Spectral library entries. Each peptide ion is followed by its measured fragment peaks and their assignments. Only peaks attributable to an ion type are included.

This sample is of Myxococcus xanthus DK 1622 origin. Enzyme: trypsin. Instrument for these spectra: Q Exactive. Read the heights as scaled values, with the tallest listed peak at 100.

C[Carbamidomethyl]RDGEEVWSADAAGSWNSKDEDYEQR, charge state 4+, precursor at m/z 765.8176
274.103 = 9 int(SAD), 303.177 = 9 y2, 560.228 = 23 b9++, 595.282 = 12 y4, 747.271 = 80 b6
778.834 = 9 y12++, 807.342 = 37 y13++, 839.351 = 8 y6, 842.861 = 44 y14++, 846.341 = 100 b7
878.380 = 10 y15++, 935.895 = 37 y16++, 954.388 = 26 y7, 971.412 = 20 y17++, 1014.940 = 38 y18++
1032.416 = 19 b8, 1169.500 = 9 y9, 1283.544 = 10 y10
Match confidence: 90%

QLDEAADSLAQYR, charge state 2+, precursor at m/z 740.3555
102.055 = 15 Imm-E, 112.087 = 7 Imm-R-NH3, 136.076 = 10 Imm-Y, 158.093 = 7 y1-NH3, 173.129 = 3 int(SL-CO)
175.119 = 62 y1, 200.103 = 3 int(AQ), 201.123 = 6 int(SL), 214.155 = 72 a2, 217.081 = 5 int(DE-CO)
224.139 = 25 b2-H2O, 225.123 = 27 b2-NH3, 242.150 = 20 b2, 245.077 = 62 int(DE), 298.104 = 3 int(DEA-H2O)
316.114 = 31 int(DEA), 321.154 = 6 y2-NH3, 338.183 = 18 y2, 339.165 = 23 b3-H2O, 340.150 = 39 b3-NH3
357.177 = 9 b3, 387.150 = 3 int(DEAA), 466.242 = 17 y3, 468.207 = 17 b4-H2O, 469.192 = 26 b4-NH3
520.250 = 6 y4-NH3, 537.279 = 36 y4, 539.242 = 9 b5-H2O, 540.231 = 18 b5-NH3, 611.272 = 6 b6-NH3
650.362 = 16 y5, 725.313 = 8 b7-H2O, 731.352 = 80 prec-H2O++, 737.394 = 65 y6, 852.419 = 75 y7
905.451 = 3 y8-H2O, 923.457 = 100 y8, 994.494 = 58 y9, 1105.517 = 6 y10-H2O, 1123.537 = 27 y10
1238.565 = 87 y11, 1351.639 = 8 y12
Match confidence: 99%